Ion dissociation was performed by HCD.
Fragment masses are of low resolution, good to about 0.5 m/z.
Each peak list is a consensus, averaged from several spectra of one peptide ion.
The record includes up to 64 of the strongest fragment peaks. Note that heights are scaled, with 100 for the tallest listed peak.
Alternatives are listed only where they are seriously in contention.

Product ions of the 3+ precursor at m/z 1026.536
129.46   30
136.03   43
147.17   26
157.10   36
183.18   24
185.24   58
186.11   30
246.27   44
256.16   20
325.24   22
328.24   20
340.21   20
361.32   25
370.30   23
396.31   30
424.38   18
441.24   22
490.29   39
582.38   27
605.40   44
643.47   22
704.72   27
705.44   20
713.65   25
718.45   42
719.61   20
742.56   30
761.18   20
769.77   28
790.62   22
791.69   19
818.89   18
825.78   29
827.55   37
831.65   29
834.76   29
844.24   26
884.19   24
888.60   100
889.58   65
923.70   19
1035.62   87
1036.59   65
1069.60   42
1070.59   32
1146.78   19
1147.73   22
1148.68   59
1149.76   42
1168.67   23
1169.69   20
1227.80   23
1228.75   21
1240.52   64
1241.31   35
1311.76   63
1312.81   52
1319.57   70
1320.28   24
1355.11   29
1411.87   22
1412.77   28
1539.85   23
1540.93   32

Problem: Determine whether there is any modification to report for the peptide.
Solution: None.

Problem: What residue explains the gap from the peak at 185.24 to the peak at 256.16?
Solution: Subtraction gives 70.92, which matches the residue mass of alanine (A) (71.04).

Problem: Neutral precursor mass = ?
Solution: A neutral mass of 3076.586 Da follows from (m/z − 1.00728) × 3.

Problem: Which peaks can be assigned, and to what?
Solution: 147.17 -> y1; 246.27 -> y2; 361.32 -> y3; 490.29 -> y4; 605.40 -> y5; 718.45 -> y6; 831.65 -> y7; 888.60 -> y8; 1035.62 -> y9; 1148.68 -> y10; 1311.76 -> y11; 1539.85 -> y13; 1240.52 -> y21^2; 1319.57 -> y23^2; 1355.11 -> y24^2; 1411.87 -> y25^2; 185.24 -> b2; 256.16 -> b3; 370.30 -> b4; 441.24 -> b5; 923.70 -> b10; 713.65 -> b14^2; 834.76 -> b16^2; 884.19 -> b17^2; 424.38 -> b5-17; 582.38 -> b7-17; 761.18 -> b15-18^2; 157.10 -> a2; 136.03 -> imm(Y); 719.61 -> y6+i; 889.58 -> y8+i; 1036.59 -> y9+i; 1149.76 -> y10+i; 1312.81 -> y11+i

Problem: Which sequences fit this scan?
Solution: LAANAGTPARPNQYIEVYLFGLLDEDVK (0.99)

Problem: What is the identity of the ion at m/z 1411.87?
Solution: At m/z 1411.87: y25^2, corresponding to the last 25 residues (NAGTPARPNQYIEVYLFGLLDEDVK), charge 2+.

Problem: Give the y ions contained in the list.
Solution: y1, y2, y3, y4, y5, y6, y7, y8, y9, y10, y11, y13, y21, y23, y24 and y25.